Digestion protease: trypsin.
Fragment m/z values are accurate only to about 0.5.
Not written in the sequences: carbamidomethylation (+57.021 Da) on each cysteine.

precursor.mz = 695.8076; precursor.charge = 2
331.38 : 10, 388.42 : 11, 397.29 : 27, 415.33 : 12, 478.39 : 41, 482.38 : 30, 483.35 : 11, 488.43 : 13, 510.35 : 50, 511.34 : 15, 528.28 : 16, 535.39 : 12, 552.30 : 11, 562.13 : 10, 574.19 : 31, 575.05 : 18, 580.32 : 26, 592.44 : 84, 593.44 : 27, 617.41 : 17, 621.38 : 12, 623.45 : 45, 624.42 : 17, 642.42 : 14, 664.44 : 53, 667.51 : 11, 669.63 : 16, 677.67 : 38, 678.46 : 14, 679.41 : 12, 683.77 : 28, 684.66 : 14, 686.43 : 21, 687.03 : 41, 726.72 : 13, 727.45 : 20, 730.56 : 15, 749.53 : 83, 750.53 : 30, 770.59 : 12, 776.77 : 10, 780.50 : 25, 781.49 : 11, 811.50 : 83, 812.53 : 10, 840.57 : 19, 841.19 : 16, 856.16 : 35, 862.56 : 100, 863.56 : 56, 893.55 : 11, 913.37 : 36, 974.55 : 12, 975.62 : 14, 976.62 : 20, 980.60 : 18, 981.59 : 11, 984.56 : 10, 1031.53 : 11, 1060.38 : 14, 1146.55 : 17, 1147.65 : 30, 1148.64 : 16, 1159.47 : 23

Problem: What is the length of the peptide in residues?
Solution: 11 amino acid residues.

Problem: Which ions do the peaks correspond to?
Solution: y3 +VGR (331.38), y4 +F (478.39), y5 +W (664.44), y6 +F (811.50), y7 +Y (974.55), y8 +G (1031.53), y9 +D (1146.55), y9^2 (574.19), b5 (580.32), b6 +F (727.45), b7 +W (913.37), b8 +F (1060.38), b9 +V (1159.47), a5 (552.30), parent-18^2 (687.03), y6 13C (812.53)

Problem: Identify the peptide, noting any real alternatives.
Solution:
  DEDGYFWFVGR (confident)

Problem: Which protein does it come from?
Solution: medium-chain acyl-CoA ligase (A0A8W8JF63), residues 499 to 509; it is shared, with other genes numbering 1.

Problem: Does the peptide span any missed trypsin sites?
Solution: Zero missed sites.